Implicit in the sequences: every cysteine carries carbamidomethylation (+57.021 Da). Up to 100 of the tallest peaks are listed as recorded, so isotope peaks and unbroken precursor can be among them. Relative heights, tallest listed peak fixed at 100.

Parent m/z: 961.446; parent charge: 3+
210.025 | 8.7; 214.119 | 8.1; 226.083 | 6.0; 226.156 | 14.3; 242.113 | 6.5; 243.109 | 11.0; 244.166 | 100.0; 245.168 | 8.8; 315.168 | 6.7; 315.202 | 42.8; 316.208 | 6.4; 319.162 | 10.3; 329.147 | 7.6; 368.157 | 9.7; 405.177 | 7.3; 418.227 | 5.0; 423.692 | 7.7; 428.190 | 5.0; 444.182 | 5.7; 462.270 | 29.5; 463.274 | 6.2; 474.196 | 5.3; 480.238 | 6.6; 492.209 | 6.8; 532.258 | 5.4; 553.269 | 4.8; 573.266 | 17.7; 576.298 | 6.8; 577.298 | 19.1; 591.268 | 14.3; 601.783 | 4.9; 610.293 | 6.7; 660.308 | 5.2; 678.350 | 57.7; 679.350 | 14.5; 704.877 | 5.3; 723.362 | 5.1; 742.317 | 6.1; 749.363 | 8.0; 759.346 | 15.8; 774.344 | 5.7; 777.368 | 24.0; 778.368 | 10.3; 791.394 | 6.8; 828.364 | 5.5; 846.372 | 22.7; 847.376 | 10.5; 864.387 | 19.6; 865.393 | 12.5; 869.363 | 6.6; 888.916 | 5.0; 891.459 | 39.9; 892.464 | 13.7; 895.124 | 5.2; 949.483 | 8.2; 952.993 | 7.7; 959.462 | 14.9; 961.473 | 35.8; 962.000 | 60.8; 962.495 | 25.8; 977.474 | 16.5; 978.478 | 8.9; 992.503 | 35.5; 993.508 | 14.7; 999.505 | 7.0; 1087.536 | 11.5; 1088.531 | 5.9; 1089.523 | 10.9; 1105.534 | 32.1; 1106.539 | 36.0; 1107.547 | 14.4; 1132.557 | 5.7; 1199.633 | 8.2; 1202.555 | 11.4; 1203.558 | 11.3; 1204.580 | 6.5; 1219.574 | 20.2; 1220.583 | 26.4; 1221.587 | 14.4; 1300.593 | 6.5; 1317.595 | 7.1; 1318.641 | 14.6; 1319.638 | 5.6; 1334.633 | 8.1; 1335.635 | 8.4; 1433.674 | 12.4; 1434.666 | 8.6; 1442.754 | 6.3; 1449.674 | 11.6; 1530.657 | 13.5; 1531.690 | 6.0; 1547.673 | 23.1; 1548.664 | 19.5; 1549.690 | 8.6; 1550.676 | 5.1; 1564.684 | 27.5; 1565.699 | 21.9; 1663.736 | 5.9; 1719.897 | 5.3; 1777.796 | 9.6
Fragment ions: int(NV) at 214.12, y2-18 at 226.16, int(PGS) at 242.11, int(QN) at 243.11, y2 at 244.17, y2 isotope at 245.17, int(TNV) at 315.17, y3 at 315.20, y3 isotope at 316.21, int(NVD) at 329.15, int(PGSY) at 405.18, b4 at 428.19, int(NNNT) at 444.18, y4 at 462.27, y4 isotope at 463.27, int(PGSYS) at 492.21, y5 at 577.30, y6 at 678.35, y6 isotope at 679.35, a7 at 749.36, b7-18 at 759.35, y14-17^2+ at 774.34, b7 at 777.37, b7 isotope at 778.37, b8-18 at 846.37, b8-18 isotope at 847.38, b8 at 864.39, b8 isotope at 865.39, y8 at 891.46, y8 isotope at 892.46, a9 at 949.48, b9-18 at 959.46, b9 at 977.47, b9 isotope at 978.48, y9 at 992.50, y9 isotope at 993.51, b10-18 at 1087.54, b10-18 isotope at 1088.53, y10-17 at 1089.52, b10 at 1105.53, y10 at 1106.54, y10 isotope at 1107.55, b11-17 at 1202.56, b11-17 isotope at 1203.56, b11 at 1219.57, y11 at 1220.58, y11 isotope at 1221.59, y12-17 at 1317.60, b12 at 1318.64, b12 isotope at 1319.64, y12 at 1334.63, y12 isotope at 1335.64, b13 at 1433.67, b13 isotope at 1434.67, y13 at 1449.67, b14-17 at 1531.69, y14-17 at 1547.67, y14-17 isotope at 1548.66, y14 at 1564.68, y14 isotope at 1565.70, y15 at 1663.74, y16 at 1777.80
Possible identities:
* WPGSYSVSIQNVDDNNNTNVTDFAPK [85%]
* PWGSYSVSIQNVDDNNNTNVTDFAPK [15%]
Two adjacent residues could be the other way round.
Mods: none
Formula: C125H184N34O45
Calculated monoisotopic mass: 2881.3155 Da
Explained intensity: 73%
Bonds covered: 18 of 25
Taxon: Staphylococcus aureus
Observed mass: 2881.316 Da

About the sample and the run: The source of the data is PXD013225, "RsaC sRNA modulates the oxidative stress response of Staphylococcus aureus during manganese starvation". Sampled organism(s): Staphylococcus aureus. The sample: material: cytoplasmic proteins; method: label-free nanoLC-MS/MS. Protease for the digest: trypsin.